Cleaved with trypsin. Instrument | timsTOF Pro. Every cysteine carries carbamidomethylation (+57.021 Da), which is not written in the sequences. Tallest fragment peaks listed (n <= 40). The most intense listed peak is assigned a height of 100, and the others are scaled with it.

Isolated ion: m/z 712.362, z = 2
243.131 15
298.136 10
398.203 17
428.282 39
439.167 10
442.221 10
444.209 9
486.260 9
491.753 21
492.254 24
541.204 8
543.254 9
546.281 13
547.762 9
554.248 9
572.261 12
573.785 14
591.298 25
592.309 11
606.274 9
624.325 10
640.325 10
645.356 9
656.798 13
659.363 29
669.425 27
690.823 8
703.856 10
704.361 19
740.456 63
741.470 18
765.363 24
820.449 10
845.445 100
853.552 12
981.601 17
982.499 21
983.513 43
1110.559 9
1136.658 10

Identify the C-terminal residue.
Arginine, written R.

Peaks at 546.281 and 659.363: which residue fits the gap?
The interval measures 113.082 and matches leucine or isoleucine (L/I), residue mass 113.084.

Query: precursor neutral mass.
Computed: 1422.709 Da. Method: (m/z − 1.00728) × 2.

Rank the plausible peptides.
LEAQHWLELER (confidence 99%)

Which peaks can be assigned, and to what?
546.281 -> y4, 659.363 -> y5, 845.445 -> y6, 982.499 -> y7, 491.753 -> y7^2+, 1110.559 -> y8, 591.298 -> y9^2+, 243.131 -> b2, 442.221 -> b4, 765.363 -> b6, 703.856 -> prec-17^2+, 492.254 -> y7^2+ M+1

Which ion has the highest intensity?
That's y6 at m/z 845.445, in other words the last 6 residues (WLELER), charge 1+.

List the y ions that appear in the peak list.
y4, y5, y6, y7, y8 and y9.